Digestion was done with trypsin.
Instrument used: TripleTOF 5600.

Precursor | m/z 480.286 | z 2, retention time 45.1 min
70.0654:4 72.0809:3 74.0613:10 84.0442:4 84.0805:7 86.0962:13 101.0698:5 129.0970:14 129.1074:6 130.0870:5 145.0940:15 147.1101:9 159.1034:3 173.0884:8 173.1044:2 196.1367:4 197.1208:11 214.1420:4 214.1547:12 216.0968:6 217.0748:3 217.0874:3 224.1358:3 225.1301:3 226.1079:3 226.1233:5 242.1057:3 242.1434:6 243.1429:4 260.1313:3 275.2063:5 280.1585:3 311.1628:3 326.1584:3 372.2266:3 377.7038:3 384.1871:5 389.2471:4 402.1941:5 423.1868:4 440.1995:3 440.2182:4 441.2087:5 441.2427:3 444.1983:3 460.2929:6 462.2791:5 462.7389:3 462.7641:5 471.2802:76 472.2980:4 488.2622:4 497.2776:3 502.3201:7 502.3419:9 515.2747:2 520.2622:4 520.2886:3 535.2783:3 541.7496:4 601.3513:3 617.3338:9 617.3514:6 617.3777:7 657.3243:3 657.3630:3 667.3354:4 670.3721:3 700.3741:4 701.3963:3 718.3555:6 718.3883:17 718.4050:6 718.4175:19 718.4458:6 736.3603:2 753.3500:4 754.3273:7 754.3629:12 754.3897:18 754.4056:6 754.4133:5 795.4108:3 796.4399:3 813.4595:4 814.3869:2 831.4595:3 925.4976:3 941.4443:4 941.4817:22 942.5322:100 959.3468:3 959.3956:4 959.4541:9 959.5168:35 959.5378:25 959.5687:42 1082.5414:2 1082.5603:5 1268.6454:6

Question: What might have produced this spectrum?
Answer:
* QLTDLNKK	confident

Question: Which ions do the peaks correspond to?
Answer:
74.0613 T immonium
84.0442 Q-17 immonium
84.0805 K-17 immonium
86.0962 L/I immonium
101.0698 a(1)
130.0870 y(1)-17
147.1101 y(1)
214.1547 a(2)
224.1358 b(2)-18
225.1301 b(2)-17
242.1434 b(2)
275.2063 y(2)
326.1584 b(3)-17
372.2266 y(3)-17
389.2471 y(3)
440.2182 b(4)-18
441.2087 b(4)-17
444.1983 int. TDLN
471.2802 precursor-18^2
502.3419 y(4)
617.3514 y(5)
667.3354 b(6)-18
700.3741 y(6)-18
701.3963 y(6)-17
718.4050 y(6)
795.4108 b(7)-18
796.4399 b(7)-17
813.4595 b(7)
831.4595 y(7)
959.5378 precursor